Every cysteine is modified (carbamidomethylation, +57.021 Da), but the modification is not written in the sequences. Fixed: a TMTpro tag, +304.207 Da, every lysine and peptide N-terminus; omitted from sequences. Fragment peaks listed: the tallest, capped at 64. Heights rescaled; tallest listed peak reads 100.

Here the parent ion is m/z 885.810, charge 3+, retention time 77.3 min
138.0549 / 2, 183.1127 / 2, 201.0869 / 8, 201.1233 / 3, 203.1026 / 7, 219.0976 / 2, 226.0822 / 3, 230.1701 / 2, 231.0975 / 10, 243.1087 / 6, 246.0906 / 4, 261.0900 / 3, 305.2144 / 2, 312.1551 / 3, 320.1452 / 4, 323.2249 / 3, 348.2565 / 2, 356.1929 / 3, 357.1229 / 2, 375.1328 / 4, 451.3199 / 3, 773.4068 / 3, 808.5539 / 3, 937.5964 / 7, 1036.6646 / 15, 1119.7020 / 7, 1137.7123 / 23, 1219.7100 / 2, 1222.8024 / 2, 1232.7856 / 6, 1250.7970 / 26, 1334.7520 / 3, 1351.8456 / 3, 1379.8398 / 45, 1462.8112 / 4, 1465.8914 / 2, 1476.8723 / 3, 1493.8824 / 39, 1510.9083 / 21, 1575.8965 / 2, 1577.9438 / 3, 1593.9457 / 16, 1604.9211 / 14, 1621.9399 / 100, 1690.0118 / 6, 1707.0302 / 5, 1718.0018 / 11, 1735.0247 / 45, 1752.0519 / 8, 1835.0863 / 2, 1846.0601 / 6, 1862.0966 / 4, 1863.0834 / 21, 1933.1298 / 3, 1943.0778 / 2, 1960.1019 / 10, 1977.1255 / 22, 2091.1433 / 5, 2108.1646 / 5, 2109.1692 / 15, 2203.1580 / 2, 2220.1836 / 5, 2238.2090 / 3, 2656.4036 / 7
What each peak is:
  183.1127 internal VT-H2O
  201.0869 y2-H2O
  201.1233 internal VT
  203.1026 internal TE-CO
  219.0976 y2
  231.0975 internal TE
  243.1087 internal NQ
  246.0906 internal NM
  261.0900 internal ME
  305.2144 cleaved tag
  320.1452 y3
  348.2565 a1
  356.1929 internal NQL
  357.1229 internal NME-H2O
  375.1328 internal NME
  808.5539 b2
  937.5964 b3
  1036.6646 b4
  1119.7020 b5-H2O
  1137.7123 b5
  1222.8024 a6
  1232.7856 b6-H2O
  1250.7970 b6
  1351.8456 a7
  1379.8398 b7
  1465.8914 a8
  1493.8824 b8
  1593.9457 a9
  1604.9211 b9-NH3
  1621.9399 b9
  1707.0302 a10
  1718.0018 b10-NH3
  1735.0247 b10
  1835.0863 a11
  1846.0601 b11-NH3
  1863.0834 b11
  1960.1019 b12-NH3
  1977.1255 b12
  2091.1433 b13-NH3
  2108.1646 b13
  2220.1836 b14-NH3
Top hit: AKEVTLENQLQNMEVTEA
ID confidence: very strong
Modifications: only the fixed ones
Chemical formula: C101[13C]14H193N25[15N]4O39S
Theoretical neutral mass: 2654.4082 Da
Backbone bonds with an ion: 14 of 17
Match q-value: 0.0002
Protein: Serine--tRNA ligase, cytoplasmic (Sars1, Q6P799)
Species: Rattus norvegicus
Order not fixed by the main ion series: A1-K2, E14-V15, E17-A18

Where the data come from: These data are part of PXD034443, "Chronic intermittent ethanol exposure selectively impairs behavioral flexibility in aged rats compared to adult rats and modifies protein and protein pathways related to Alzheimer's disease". Organism of origin: Rattus norvegicus. Conditions of this sample: material: hippocampus; time: aged (70 weeks old at start); tmt mix: ethanol gavage and water gavage rats; fraction: 21. Digestion: trypsin. These spectra were measured on Q Exactive HF.